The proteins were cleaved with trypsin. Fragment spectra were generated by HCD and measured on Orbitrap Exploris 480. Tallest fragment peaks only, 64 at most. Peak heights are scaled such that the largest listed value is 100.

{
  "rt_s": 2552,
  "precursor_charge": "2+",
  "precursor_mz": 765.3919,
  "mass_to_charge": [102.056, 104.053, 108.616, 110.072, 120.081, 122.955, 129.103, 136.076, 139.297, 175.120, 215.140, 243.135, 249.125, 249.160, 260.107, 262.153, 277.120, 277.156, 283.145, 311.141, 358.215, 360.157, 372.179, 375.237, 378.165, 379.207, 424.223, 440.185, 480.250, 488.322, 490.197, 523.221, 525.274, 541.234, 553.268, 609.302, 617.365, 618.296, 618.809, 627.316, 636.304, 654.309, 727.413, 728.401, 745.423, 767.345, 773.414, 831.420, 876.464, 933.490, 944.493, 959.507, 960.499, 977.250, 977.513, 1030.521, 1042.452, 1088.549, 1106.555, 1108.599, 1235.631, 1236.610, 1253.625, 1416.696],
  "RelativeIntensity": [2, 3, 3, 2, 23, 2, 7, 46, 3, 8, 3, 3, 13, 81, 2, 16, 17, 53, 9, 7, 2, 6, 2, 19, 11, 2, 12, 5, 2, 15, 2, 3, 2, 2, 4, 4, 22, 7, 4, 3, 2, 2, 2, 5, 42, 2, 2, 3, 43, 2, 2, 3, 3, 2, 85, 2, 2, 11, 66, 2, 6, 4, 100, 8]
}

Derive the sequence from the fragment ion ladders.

Neutral precursor mass: 1528.769 Da, from m/z 765.3919 at charge 2+.

y series read C-terminus first; origin at water plus a proton (19.018):
y1 175.120: +156.102 = R
y2 262.153: +87.033 = S
y3 375.237: +113.084 = L/I
y4 488.322: +113.085 = L/I
y5 617.365: +129.043 = E
y6 745.423: +128.058 = Q
y7 876.464: +131.041 = M
y8 977.513: +101.049 = T
y9 1106.555: +129.042 = E
y10 1253.625: +147.070 = F
y11 1416.696: +163.071 = Y
Mass difference, last y ion to MH+: 113.08 = L/I

The b series is read from the N-terminus and starts from a proton (1.007):
b2 277.156: +276.149 = possibly L/I + Y
b3 424.223: +147.067 = F
b4 553.268: +129.045 = E
b(n) 1042.452: +489.184 = an unassigned stretch

For the matched peptide, LYFETMQEILSR, the calculated mass is 1528.760 Da. The mass differences alone cannot distinguish L from I.

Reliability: 0.99
Peaks accounted for: y_1 at 175.12, y_2 at 262.15, y_3 at 375.24, y_4 at 488.32, y_5 at 617.37, y_6 at 745.42, y_7 at 876.46, y_8 at 977.51, y_9 at 1106.56, y_10 at 1253.63, y_10^2 at 627.32, y_11 at 1416.70, b_2 at 277.16, b_3 at 424.22, b_4 at 553.27, b_8 at 1042.45, y_6-H2O at 727.41, y_6-NH3 at 728.40, y_8-H2O at 959.51, y_8-H2O^2 at 480.25, y_9-H2O at 1088.55, y_10-NH3^2 at 618.81, b_5-H2O at 636.30, b_6-H2O at 767.35, a_2 at 249.16, a_4 at 525.27, int. EI-CO at 215.14, int. EI at 243.14, int. FE-CO at 249.13, int. MQ at 260.11, int. FE at 277.12, int. YF-CO at 283.15, int. YF at 311.14, int. FET-H2O at 360.16, int. FET at 378.17, int. YFE at 440.19, int. ETMQ at 490.20, int. YFET at 541.23, imm. E at 102.06, imm. M at 104.05, imm. F at 120.08, imm. Y at 136.08